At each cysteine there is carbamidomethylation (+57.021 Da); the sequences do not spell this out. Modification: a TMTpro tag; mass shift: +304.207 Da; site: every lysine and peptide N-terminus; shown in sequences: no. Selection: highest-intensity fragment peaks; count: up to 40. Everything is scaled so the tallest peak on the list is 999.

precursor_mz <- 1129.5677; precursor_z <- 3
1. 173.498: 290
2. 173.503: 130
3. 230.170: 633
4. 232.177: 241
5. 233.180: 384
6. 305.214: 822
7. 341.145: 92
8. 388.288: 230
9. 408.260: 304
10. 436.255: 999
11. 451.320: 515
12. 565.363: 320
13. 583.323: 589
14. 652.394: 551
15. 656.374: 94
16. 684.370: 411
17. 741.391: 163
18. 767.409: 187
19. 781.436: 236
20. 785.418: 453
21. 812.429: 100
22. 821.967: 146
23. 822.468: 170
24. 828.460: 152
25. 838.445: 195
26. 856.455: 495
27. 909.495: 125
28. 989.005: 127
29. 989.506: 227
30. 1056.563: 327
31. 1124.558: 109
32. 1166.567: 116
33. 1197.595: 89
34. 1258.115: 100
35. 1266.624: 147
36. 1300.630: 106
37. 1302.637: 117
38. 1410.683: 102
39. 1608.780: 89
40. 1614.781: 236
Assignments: tag ion (305.214) | internal PEN (341.145) | a1 (408.260) | b1 (436.255) | y1 (451.320) | y2 (565.363) | b2 (583.323) | y3 (652.394) | a3 (656.374) | b3 (684.370) | b4-H2O (767.409) | y4 (781.436) | b4 (785.418) | a5 (828.460) | b5-H2O (838.445) | b5 (856.455) | y5 (909.495) | y11^2+ (989.005) | y11^2+ isotope (989.506) | y6 (1056.563) | y8 (1300.630) | b10 (1410.683)
Proposed sequence: MFTTAPENVDKEDEDFQESNK, confident, 99%
Molecular formula: C128[13C]21H231N29[15N]6O51S; Theoretical neutral mass: 3385.6806 Da; Precursor error: +0.2 ppm; Matched intensity: 68%; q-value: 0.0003; Source protein: Ceruloplasmin (Cp, P13635); Protein positions: 593-613; Species: Rattus norvegicus; Order not shown by the fragments: P6-D10, K11-D13, E14-D15

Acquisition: The material is from Rattus norvegicus. Conditions of this sample: material: whole brain. Protein cleavage by trypsin. MS2 spectra: HCD, acquired on Orbitrap Fusion.